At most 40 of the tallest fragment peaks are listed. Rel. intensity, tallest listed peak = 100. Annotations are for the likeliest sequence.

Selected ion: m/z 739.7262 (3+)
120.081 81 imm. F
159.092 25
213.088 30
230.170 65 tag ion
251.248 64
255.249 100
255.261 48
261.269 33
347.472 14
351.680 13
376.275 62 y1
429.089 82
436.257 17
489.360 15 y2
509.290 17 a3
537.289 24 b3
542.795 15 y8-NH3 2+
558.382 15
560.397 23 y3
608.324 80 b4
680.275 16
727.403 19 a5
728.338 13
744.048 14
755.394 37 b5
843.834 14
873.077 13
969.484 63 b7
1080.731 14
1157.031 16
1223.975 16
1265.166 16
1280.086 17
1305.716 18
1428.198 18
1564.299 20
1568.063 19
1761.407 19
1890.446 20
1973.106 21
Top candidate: (+229.16)-SGYAFVDFPDQNSAIK(+229.16) 90%
Mods: a TMT 6/10/11-plex tag on the N-terminus and a TMT 6/10/11-plex tag on K16
Molecular formula: C96[13C]8H155N21[15N]2O30
Monoisotopic mass: 2216.1519 Da
Precursor error: +2.2 ppm
Matched intensity: 41%
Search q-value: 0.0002
Observed mass: 2216.157 Da

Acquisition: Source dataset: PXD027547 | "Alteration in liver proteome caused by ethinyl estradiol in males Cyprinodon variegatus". The sample was obtained from Cyprinodon variegatus. The enzyme used for digestion was trypsin. For these measurements the instrument was LTQ Orbitrap Elite.